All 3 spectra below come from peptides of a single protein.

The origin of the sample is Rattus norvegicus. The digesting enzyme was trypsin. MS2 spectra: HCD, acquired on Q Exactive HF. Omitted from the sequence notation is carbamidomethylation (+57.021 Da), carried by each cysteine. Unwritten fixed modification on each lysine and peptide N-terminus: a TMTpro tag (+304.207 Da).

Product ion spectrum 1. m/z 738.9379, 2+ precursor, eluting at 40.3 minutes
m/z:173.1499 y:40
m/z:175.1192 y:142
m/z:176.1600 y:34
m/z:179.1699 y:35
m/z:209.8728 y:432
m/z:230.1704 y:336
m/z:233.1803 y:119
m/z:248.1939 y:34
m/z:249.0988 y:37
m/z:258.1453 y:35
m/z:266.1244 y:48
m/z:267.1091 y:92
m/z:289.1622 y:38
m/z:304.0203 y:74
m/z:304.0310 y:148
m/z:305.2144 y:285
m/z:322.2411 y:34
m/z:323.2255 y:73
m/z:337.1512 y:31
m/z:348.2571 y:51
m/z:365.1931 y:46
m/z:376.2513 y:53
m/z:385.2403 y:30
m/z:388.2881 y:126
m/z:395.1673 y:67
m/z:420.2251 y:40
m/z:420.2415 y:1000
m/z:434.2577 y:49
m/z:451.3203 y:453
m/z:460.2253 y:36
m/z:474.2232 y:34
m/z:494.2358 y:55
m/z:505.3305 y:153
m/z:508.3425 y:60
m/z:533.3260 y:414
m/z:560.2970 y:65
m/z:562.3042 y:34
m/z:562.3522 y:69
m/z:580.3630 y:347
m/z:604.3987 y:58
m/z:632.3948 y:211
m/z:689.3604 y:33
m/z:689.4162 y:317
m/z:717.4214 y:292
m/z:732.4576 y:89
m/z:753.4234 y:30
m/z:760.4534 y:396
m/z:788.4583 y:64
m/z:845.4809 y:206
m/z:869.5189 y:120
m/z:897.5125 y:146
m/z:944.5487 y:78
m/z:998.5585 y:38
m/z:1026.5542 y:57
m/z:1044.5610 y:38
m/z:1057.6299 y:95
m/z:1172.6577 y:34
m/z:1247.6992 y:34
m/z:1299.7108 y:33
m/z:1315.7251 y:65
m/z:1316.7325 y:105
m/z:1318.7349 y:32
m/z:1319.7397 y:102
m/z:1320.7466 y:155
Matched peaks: 451.3203 y1, 580.3630 y2, 717.4214 y3, 788.4583 y4, 845.4809 y5, 944.5487 y6, 1057.6299 y7, 420.2415 b1, 533.3260 b2, 632.3948 b3, 689.4162 b4, 760.4534 b5, 897.5125 b6, 1026.5542 b7, 562.3522 y2-H2O, 505.3305 a2, 604.3987 a3, 732.4576 a5, 869.5189 a6, 998.5585 a7, 249.0988 internal HE-H2O, 266.1244 internal GAH, 267.1091 internal HE, 365.1931 internal VGAH, 395.1673 internal GAHE, 305.2144 tag ion
Proposed sequence: DIVGAHEK (firm, 99%)

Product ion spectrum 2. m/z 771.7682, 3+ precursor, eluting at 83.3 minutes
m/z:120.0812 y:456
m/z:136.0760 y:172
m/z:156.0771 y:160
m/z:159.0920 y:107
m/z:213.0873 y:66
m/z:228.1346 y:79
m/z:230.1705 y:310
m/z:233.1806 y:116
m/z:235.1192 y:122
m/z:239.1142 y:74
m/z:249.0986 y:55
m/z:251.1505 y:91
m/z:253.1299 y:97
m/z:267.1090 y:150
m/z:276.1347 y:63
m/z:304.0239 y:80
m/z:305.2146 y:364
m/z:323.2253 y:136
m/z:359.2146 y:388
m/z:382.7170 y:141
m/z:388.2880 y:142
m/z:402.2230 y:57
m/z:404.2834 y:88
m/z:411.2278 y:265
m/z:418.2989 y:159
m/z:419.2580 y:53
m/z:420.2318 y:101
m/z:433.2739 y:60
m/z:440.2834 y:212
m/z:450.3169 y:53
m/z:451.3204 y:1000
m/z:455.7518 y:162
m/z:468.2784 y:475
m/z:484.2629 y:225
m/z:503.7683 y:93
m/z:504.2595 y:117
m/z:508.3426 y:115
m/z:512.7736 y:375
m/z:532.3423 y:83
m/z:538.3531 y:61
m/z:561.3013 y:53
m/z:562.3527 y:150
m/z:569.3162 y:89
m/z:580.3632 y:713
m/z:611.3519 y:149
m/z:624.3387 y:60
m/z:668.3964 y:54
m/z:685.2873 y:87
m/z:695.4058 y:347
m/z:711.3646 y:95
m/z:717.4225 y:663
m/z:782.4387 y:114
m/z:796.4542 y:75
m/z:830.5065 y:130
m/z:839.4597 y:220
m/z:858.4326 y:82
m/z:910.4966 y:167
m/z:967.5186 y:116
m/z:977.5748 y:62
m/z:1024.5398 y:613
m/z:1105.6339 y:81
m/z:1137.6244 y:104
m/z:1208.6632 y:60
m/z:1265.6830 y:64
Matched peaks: 451.3204 y1, 580.3632 y2, 717.4225 y3, 359.2146 y3^2, 830.5065 y4, 977.5748 y5, 1105.6339 y7, 468.2784 b1, 695.4058 b3, 782.4387 b4, 839.4597 b5, 910.4966 b6, 967.5186 b7, 1024.5398 b8, 1137.6244 b9, 1208.6632 b10, 1265.6830 b11, 562.3527 y2-H2O, 440.2834 a1, 228.1346 internal LN, 239.1142 internal HE-CO, 249.0986 internal HE-H2O, 251.1505 internal IH, 267.1090 internal HE, 276.1347 internal GAF, 120.0812 F immonium, 136.0760 Y immonium, 305.2146 tag ion
Proposed sequence: YLNSGAGGLAGAFIHEK (firm, 99%)

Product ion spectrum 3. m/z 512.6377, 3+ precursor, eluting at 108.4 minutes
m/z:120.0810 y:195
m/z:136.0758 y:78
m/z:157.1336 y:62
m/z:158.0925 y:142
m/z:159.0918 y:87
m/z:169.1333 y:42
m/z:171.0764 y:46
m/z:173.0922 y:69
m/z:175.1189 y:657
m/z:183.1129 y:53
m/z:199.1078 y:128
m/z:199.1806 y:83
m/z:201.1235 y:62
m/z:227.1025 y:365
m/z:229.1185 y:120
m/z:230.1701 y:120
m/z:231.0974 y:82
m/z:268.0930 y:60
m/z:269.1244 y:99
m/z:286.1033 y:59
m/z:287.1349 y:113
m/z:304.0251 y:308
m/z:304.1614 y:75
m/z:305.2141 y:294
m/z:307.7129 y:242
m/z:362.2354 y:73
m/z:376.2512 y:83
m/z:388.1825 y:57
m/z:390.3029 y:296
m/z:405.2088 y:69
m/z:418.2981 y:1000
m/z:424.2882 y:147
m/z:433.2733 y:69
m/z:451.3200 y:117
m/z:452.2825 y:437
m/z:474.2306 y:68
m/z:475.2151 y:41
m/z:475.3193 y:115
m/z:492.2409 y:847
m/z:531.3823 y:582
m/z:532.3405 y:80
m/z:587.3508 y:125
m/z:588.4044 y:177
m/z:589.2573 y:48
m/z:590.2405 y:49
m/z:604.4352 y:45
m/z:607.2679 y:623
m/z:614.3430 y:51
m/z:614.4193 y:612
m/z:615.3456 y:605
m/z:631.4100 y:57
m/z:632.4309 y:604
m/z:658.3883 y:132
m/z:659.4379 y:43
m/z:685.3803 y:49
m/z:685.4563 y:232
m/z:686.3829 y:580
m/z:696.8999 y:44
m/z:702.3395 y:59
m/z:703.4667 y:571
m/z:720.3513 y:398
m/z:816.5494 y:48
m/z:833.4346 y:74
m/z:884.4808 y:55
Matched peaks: 175.1189 y1, 304.1614 y2, 405.2088 y3, 492.2409 y4, 607.2679 y5, 720.3513 y6, 833.4346 y7, 418.2981 b1, 531.3823 b2, 632.4309 b3, 703.4667 b4, 816.5494 b5, 158.0925 y1-NH3, 287.1349 y2-NH3, 388.1825 y3-NH3, 474.2306 y4-H2O, 475.2151 y4-NH3, 589.2573 y5-H2O, 590.2405 y5-NH3, 702.3395 y6-H2O, 614.4193 b3-H2O, 685.4563 b4-H2O, 390.3029 a1, 604.4352 a3, 173.0922 internal TA, 201.1235 internal LD-CO, 229.1185 internal LD, 231.0974 internal TE, 305.2141 tag ion
Proposed sequence: LLTAILDSTER (firm, 99%)

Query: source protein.
Kynureninase (Kynu, P70712).

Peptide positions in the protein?
DIVGAHEK (122-129), YLNSGAGGLAGAFIHEK (277-293), LLTAILDSTER (453-463).

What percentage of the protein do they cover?
The protein has 464 residues and they cover 36 of them (8%).